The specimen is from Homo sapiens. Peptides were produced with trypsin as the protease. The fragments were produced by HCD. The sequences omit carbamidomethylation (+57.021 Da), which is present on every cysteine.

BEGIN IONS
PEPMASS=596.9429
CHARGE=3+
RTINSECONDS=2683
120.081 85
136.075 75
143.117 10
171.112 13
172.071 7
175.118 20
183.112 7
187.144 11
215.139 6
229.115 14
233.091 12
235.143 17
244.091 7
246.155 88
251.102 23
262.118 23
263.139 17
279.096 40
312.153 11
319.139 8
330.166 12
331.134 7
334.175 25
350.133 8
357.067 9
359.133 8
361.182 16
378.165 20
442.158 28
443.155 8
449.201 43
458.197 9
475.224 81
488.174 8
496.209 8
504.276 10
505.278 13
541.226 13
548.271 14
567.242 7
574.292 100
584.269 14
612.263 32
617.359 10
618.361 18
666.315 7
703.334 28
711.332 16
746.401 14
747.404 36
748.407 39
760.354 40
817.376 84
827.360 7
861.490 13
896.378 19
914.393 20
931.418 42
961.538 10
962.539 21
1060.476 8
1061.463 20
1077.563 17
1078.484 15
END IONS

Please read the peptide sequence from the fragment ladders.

From precursor m/z 596.9429 and charge 3+, the neutral mass comes to 1787.807 Da.

y series (read from the C-terminus; start 19.018, water plus a proton):
y1 175.118: +156.100 = R
y2 246.155: +71.037 = A
y3 361.182: +115.027 = D
y4 475.224: +114.042 = N
y5 574.292: +99.068 = V
y6 703.334: +129.042 = E
y7 760.354: +57.020 = G
y8 817.376: +57.022 = G
y9 931.418: +114.042 = N
y10 1078.484: +147.066 = F
How far from the last y ion to MH+? 710.33 = a gap of unknown composition

b series | from N-terminus | start H+ (1.007):
b2 279.096: +278.089 = maybe D + Y, or M + M(+15.99); order not shown
b3 442.158: +163.062 = Y
b4 541.226: +99.068 = V
b5 612.263: +71.037 = A
b6 711.332: +99.069 = V

Result: {278.089}YVAVFNGGEVNDAR, incomplete where a mass is shown.

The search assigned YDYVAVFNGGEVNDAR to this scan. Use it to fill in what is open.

- YD: calculated 278.090, observed 278.089
Whole peptide: calculated 1787.811 Da, measured 1787.807.

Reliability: 0.99
Matched peaks: 175.118 y1 | 246.155 y2 | 361.182 y3 | 475.224 y4 | 574.292 y5 | 703.334 y6 | 760.354 y7 | 817.376 y8 | 931.418 y9 | 1078.484 y10 | 279.096 b2 | 442.158 b3 | 541.226 b4 | 612.263 b5 | 711.332 b6 | 458.197 y4-NH3 | 914.393 y9-NH3 | 1060.476 y10-H2O | 1061.463 y10-NH3 | 251.102 a2 | 584.269 a5 | 143.117 internal VA-CO | 171.112 internal VA | 172.071 internal NG | 229.115 internal EV | 235.143 internal YV-CO | 244.091 internal GGE | 262.118 internal FN | 263.139 internal YV | 319.139 internal FNG | 334.175 internal YVA | 378.165 internal DYV | 449.201 internal DYVA | 120.081 imm F | 136.075 imm Y